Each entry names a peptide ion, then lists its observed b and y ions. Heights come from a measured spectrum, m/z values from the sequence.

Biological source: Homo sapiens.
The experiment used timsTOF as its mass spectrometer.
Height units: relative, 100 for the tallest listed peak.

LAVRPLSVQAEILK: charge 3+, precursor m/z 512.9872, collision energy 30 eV
284.20 Th / 85 b3,
373.28 Th / 77 y3,
502.32 Th / 62 y4,
537.35 Th / 95 b5,
573.36 Th / 58 y5,
650.43 Th / 67 b6,
676.92 Th / 100 y12^2,
712.44 Th / 73 y13^2,
737.47 Th / 70 b7,
800.49 Th / 58 y7,
836.54 Th / 60 b8,
887.52 Th / 47 y8,
1097.66 Th / 99 y10

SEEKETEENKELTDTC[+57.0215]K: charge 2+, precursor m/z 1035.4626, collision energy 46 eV
408.19 Th / 83 y3,
523.22 Th / 44 y4,
624.27 Th / 100 y5,
704.31 Th / 59 b6,
833.35 Th / 56 b7,
962.39 Th / 56 b8,
1467.66 Th / 58 y12

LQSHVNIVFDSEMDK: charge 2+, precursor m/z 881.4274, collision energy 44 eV
565.31 Th / 67 b5,
609.25 Th / 68 y5,
679.35 Th / 46 b6,
792.44 Th / 49 b7,
891.50 Th / 58 b8,
970.42 Th / 20 y8,
1153.60 Th / 28 b10,
1197.55 Th / 34 y10,
1240.63 Th / 100 b11,
1296.61 Th / 34 y11

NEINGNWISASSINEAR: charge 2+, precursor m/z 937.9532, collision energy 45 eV
357.18 Th / 100 b3,
375.20 Th / 89 y3,
489.24 Th / 55 y4,
528.24 Th / 80 b5,
602.33 Th / 84 y5,
689.36 Th / 59 y6,
776.39 Th / 46 y7,
828.36 Th / 11 b7,
847.43 Th / 66 y8,
934.46 Th / 78 y9,
1047.54 Th / 57 y10,
1233.62 Th / 17 y11,
1347.67 Th / 26 y12,
1404.69 Th / 71 y13

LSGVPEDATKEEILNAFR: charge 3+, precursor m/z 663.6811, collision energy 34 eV
393.22 Th / 24 y3,
507.27 Th / 32 y4,
560.31 Th / 23 y9^2,
620.35 Th / 28 y5,
646.35 Th / 39 y11^2,
703.87 Th / 22 y12^2,
733.44 Th / 23 y6,
769.37 Th / 26 b8,
816.92 Th / 100 y14^2,
862.48 Th / 27 y7,
894.96 Th / 42 y16^2,
938.48 Th / 36 y17^2,
991.52 Th / 18 y8,
1119.62 Th / 8 y9,
1220.66 Th / 18 y10,
1406.73 Th / 4 y12

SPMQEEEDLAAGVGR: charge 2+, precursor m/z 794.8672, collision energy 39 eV
444.19 Th / 88 b4,
459.27 Th / 51 y5,
530.30 Th / 7 y6,
702.28 Th / 39 b6,
758.42 Th / 100 y8,
887.46 Th / 15 y9,
1016.50 Th / 54 y10,
1145.54 Th / 39 y11

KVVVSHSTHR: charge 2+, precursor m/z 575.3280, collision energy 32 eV
228.17 Th / 92 b2,
327.24 Th / 69 b3,
500.26 Th / 39 y4,
637.32 Th / 54 y5,
650.40 Th / 52 b6,
724.35 Th / 100 y6,
823.42 Th / 64 y7,
922.49 Th / 48 y8,
1021.55 Th / 35 y9

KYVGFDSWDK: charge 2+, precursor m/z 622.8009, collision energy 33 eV
262.14 Th / 52 y2,
292.17 Th / 41 b2,
391.23 Th / 36 b3,
448.22 Th / 64 y3,
448.26 Th / 19 b4,
535.25 Th / 35 y4,
595.32 Th / 12 b5,
650.28 Th / 47 y5,
710.35 Th / 56 b6,
797.35 Th / 26 y6,
797.38 Th / 62 b7,
854.37 Th / 75 y7,
953.44 Th / 38 y8,
983.46 Th / 24 b8,
1098.49 Th / 100 b9,
1116.50 Th / 43 y9

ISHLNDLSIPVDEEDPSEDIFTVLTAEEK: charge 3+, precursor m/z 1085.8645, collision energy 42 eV
476.24 Th / 29 y4,
577.28 Th / 37 y5,
690.37 Th / 100 y6,
789.44 Th / 44 y7,
789.90 Th / 42 y14^2,
793.42 Th / 32 b7,
880.45 Th / 30 b8,
890.48 Th / 22 y8,
993.54 Th / 44 b9,
1037.55 Th / 6 y9,
1053.48 Th / 37 b19^2,
1110.02 Th / 66 b20^2,
1132.03 Th / 59 y20^2,
1150.64 Th / 42 y10,
1283.61 Th / 15 b23^2,
1394.70 Th / 32 y12

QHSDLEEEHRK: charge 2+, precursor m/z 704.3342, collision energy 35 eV
303.21 Th / 71 y2,
440.27 Th / 100 y3,
468.18 Th / 84 b4,
569.32 Th / 37 y4,
827.40 Th / 58 y6,
940.48 Th / 32 y7,
968.40 Th / 91 b8,
1055.51 Th / 54 y8,
1142.54 Th / 25 y9